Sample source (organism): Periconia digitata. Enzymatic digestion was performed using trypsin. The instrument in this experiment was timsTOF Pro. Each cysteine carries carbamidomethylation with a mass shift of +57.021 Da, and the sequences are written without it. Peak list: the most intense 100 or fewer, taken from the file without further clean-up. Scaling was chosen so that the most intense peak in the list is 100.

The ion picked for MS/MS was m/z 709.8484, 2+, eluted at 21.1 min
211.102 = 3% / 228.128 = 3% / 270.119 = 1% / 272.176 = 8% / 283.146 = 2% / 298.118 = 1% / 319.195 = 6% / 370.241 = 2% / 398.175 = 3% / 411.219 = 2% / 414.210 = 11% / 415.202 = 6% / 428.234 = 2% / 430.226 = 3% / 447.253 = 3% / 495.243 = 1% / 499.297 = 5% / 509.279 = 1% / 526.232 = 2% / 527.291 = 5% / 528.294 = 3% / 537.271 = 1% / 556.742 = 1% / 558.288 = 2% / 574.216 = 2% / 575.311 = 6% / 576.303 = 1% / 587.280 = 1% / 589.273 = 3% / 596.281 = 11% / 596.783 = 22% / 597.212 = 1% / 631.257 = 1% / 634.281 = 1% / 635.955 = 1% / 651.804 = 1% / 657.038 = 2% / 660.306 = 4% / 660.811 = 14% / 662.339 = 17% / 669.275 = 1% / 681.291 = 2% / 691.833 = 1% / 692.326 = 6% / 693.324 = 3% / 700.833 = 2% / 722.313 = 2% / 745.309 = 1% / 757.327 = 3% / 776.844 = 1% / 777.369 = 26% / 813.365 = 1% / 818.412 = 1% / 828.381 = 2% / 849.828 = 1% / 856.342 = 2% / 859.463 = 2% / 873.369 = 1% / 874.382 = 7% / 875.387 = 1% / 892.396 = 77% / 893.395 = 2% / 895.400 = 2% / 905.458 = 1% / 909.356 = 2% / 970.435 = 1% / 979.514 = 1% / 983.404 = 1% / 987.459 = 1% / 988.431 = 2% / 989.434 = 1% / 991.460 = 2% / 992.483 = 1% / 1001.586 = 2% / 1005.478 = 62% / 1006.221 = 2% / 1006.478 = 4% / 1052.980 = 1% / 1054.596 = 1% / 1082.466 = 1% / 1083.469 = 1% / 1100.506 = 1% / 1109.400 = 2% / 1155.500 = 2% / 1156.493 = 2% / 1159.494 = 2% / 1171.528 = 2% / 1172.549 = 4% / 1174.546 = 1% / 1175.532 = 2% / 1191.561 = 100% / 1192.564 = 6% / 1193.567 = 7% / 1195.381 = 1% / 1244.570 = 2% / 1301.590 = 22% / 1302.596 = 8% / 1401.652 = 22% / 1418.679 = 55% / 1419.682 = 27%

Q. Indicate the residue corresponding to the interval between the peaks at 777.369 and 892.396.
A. The distance between the peaks is 115.027, which fits the residue mass of aspartate (D), 115.027.

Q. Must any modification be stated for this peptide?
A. No, none.

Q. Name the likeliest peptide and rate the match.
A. VQWLDDSQQATK - 99%

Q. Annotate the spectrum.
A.
* 319.20 = y3
* 447.25 = y4
* 575.31 = y5
* 662.34 = y6
* 777.37 = y7
* 892.40 = y8
* 1005.48 = y9
* 1191.56 = y10
* 596.28 = y10++
* 660.31 = y11++
* 414.21 = b3
* 527.29 = b4
* 1171.53 = b10
* 430.23 = y4-NH3
* 558.29 = y5-NH3
* 874.38 = y8-H2O
* 987.46 = y9-H2O
* 587.28 = y10-H2O++
* 509.28 = b4-H2O
* 499.30 = a4
* 700.83 = parent-H2O++
* 1418.68 = parent
* 528.29 = b4 13C
* 875.39 = y8-H2O 13C
* 893.40 = y8 13C
* 1006.48 = y9 13C
* 1192.56 = y10 13C
* 1193.57 = y10 13C2
* 1419.68 = parent 13C

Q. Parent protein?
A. Heat shock protein 70 (PDIGIT_LOCUS3499, A0A9W4XRU6), residues 577 to 588.

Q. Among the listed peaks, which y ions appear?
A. y3, y4, y5, y6, y7, y8, y9, y10 and y11.

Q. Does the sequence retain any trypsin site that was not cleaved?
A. None.